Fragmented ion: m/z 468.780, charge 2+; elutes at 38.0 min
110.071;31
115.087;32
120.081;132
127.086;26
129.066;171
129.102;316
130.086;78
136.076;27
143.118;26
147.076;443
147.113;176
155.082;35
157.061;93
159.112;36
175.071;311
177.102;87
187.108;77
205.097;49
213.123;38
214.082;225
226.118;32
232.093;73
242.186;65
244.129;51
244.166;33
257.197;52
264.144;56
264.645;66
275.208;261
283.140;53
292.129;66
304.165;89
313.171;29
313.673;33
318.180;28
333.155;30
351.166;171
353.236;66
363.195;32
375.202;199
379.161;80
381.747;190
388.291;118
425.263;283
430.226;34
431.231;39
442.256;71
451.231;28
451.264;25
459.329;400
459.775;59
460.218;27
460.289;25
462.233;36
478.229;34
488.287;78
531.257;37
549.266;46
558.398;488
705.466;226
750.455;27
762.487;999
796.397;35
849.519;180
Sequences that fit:
- SSGFVAIKK: 99%
Molecular formula: C43H73N11O12
Explained intensity: 82%
Backbone bonds with an ion: 8 of 8
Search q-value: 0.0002
Taxon: Homo sapiens
Measured neutral mass: 935.545 Da
Order not fixed by the main ion series: none
Interpreted peaks:
110.071;31 = n/a
115.087;32 = n/a
120.081;132 = F immonium
127.086;26 = n/a
129.066;171 = n/a
129.102;316 = y1-H2O
130.086;78 = y1-NH3
136.076;27 = n/a
143.118;26 = n/a
147.076;443 = a2
147.113;176 = y1
155.082;35 = n/a
157.061;93 = b2-H2O
159.112;36 = n/a
175.071;311 = b2
177.102;87 = GF-CO internal
187.108;77 = n/a
205.097;49 = GF internal
213.123;38 = n/a
214.082;225 = b3-H2O
226.118;32 = n/a
232.093;73 = b3
242.186;65 = IK internal
244.129;51 = n/a
244.166;33 = n/a
257.197;52 = y2-H2O
264.144;56 = n/a
264.645;66 = n/a
275.208;261 = y2
283.140;53 = n/a
292.129;66 = SGF internal
304.165;89 = GFV internal
313.171;29 = n/a
313.673;33 = n/a
318.180;28 = FVA internal
333.155;30 = n/a
351.166;171 = a4
353.236;66 = y6^2+
363.195;32 = n/a
375.202;199 = GFVA internal
379.161;80 = b4
381.747;190 = y7^2+
388.291;118 = y3
425.263;283 = y8^2+
430.226;34 = n/a
431.231;39 = n/a
442.256;71 = n/a
451.231;28 = n/a
451.264;25 = n/a
459.329;400 = y4
459.775;59 = prec-H2O^2+
460.218;27 = b5-H2O
460.289;25 = n/a
462.233;36 = n/a
478.229;34 = b5
488.287;78 = n/a
531.257;37 = b6-H2O
549.266;46 = b6
558.398;488 = y5
705.466;226 = y6
750.455;27 = n/a
762.487;999 = y7
796.397;35 = n/a
849.519;180 = y8

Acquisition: Taxonomy: Homo sapiens. Conditions of this sample: extract: HLA-I bound peptides (immunoprecipitation). Protease digestion: not performed. Acquisition details: instrument Orbitrap Fusion Lumos, fragmentation HCD.